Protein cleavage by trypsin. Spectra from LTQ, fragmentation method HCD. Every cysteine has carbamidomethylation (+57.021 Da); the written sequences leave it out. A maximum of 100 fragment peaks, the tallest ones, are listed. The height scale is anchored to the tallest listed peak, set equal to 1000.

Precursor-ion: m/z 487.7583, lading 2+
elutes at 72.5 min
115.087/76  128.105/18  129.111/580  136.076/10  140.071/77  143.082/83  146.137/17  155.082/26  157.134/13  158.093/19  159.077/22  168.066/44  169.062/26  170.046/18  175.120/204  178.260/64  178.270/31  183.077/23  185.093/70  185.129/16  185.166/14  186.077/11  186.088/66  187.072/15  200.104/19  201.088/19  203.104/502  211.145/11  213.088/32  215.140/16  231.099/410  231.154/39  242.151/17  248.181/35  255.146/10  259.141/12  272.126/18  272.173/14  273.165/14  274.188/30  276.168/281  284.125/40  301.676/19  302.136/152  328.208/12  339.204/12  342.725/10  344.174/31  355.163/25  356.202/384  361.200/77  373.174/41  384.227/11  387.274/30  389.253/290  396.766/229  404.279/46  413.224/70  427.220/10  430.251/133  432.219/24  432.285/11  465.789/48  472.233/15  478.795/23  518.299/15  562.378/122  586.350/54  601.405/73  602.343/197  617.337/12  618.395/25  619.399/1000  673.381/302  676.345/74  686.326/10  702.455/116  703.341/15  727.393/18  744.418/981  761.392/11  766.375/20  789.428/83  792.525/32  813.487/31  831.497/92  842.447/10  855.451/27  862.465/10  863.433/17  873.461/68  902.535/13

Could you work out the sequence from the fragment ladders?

From precursor m/z 487.7583 and charge 2+, the neutral mass comes to 973.502 Da.

The y series goes from the C-terminus, and its starting value is water plus a proton (19.018):
y1 175.120: +156.102 = R
y2 361.200: +186.080 = W
y4 602.343: +241.143 = a gap that may be L/I + Q (this step gives no order)
y5 673.381: +71.038 = A
y6 744.418: +71.037 = A
y7 873.461: +129.043 = E
Remaining mass between the last y ion and MH+: 101.05 = T

b ladder from the N-terminus, baseline proton = 1.007:
b2 231.099: +230.092 = a gap that may be E + T, or M + V (this step gives no order)
b3 302.136: +71.037 = A
b4 373.174: +71.038 = A

Combined: TEAA[241.143]WR. These steps give only the mass of each gap.

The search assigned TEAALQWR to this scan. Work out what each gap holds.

LQ weighs 241.143, for the gap of 241.143.
Calculated mass 973.498 Da; observed 973.502 Da.

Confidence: 0.99
Peak labels: 175.12: y1 +R, 361.20: y2 +W, 602.34: y4 +LQ, 301.68: y4^2+, 673.38: y5 +A, 744.42: y6 +A, 873.46: y7 +E, 231.10: b2 +TE, 302.14: b3 +A, 373.17: b4 +A, 158.09: y1-NH3, 344.17: y2-NH3, 472.23: y3-NH3, 727.39: y6-NH3, 855.45: y7-H2O, 213.09: b2-H2O, 284.13: b3-H2O, 355.16: b4-H2O, 203.10: a2, 272.13: internal-EAA, 384.23: internal-AALQ